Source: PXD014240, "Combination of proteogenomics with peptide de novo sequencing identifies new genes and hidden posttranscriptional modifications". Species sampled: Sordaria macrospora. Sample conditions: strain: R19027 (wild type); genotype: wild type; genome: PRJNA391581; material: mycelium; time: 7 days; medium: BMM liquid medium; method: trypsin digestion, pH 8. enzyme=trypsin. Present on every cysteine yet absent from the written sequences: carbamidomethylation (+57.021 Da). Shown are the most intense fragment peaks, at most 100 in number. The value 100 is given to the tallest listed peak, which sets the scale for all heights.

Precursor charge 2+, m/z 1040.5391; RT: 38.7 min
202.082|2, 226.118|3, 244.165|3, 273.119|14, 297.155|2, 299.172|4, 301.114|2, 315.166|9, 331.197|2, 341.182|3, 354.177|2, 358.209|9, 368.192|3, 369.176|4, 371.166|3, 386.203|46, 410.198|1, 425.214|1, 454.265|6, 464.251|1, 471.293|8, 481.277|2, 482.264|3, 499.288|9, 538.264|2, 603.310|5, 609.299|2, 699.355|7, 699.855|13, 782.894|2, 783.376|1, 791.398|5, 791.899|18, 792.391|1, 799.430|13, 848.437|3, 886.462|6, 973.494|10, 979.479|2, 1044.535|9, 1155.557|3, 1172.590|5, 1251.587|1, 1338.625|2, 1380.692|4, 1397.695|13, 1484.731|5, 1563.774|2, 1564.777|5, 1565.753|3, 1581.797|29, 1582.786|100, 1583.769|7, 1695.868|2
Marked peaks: 244.165 y_2 +PK, 331.197 y_3 +S, 603.310 y_6 +GSQ, 799.430 y_8 +PV, 886.462 y_9 +S, 973.494 y_10 +S, 1044.535 y_11 +A, 1172.590 y_12 +Q, 1397.695 y_14 +PQ, 699.355 y_14++, 1484.731 y_15 +S, 1581.797 y_16 +P, 791.398 y_16++, 315.166 b_3 +ISN, 386.203 b_4 +A, 499.288 b_5 +I, 1155.557 y_12-NH3, 1563.774 y_16-H2O, 297.155 b_3-H2O, 368.192 b_4-H2O, 369.176 b_4-NH3, 481.277 b_5-H2O, 482.264 b_5-NH3, 358.209 a_4, 471.293 a_5, 202.082 int(SN), 226.118 int(PQ), 273.119 int(SNA), 299.172 int(NAI), 341.182 int(SPVG), 354.177 int(PQQ), 425.214 int(PQQA), 538.264 int(PSPQQ), 609.299 int(PSPQQA)
Candidate sequences:
- ISNAIPSPQQASSPVGSQSPK 0.99
Modifications: none
Calculated mass: 2079.0596 Da
Share of listed intensity explained: 58%
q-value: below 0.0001
Neutral mass: 2079.064 Da
Order not shown by the fragments: I1-N3, P8-Q9, P14-V15, G16-Q18, P20-K21